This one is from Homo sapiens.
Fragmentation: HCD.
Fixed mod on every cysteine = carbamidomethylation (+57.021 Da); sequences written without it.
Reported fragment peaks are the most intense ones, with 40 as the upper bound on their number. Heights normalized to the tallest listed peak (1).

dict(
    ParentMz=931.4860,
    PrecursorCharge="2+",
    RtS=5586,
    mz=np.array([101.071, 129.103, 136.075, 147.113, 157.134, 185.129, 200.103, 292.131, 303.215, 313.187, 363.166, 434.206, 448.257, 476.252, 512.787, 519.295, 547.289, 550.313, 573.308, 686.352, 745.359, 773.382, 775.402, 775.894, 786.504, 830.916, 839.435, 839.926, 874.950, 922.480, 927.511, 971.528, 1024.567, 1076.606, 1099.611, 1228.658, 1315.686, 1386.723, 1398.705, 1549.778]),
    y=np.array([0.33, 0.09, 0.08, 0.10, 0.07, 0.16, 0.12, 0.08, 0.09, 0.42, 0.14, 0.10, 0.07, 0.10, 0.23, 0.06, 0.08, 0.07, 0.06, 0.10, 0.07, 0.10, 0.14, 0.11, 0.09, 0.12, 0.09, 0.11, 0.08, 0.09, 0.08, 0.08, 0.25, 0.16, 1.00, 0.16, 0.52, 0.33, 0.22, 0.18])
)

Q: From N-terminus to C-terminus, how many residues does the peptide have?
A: The peptide has 16 residues.

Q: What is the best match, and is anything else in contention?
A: LAQYASEPSEQELLRK (almost certain)

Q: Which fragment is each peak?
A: 147.113 y1, 303.215 y2, 1099.611 y9, 550.313 y9^2+, 1228.658 y10, 1315.686 y11, 1386.723 y12, 1549.778 y13, 775.402 y13^2+, 839.435 y14^2+, 874.950 y15^2+, 185.129 b2, 313.187 b3, 476.252 b4, 547.289 b5, 129.103 y1-H2O, 830.916 y14-NH3^2+, 745.359 b7-H2O, 157.134 a2, 448.257 a4, 519.295 a5, 922.480 precursor-H2O^2+, 200.103 int AQ, 292.131 int QY, 363.166 int AQY, 434.206 int AQYA, 101.071 Q immonium, 136.075 Y immonium

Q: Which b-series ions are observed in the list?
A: b2, b3, b4 and b5.

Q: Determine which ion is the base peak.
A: m/z 1099.611 represents y9, namely the last 9 residues (PSEQELLRK), charge 1+.

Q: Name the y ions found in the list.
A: y1, y2, y9, y10, y11, y12, y13, y14 and y15.

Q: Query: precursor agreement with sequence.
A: By calculation the m/z is 931.4863, which means an error of -0.4 ppm.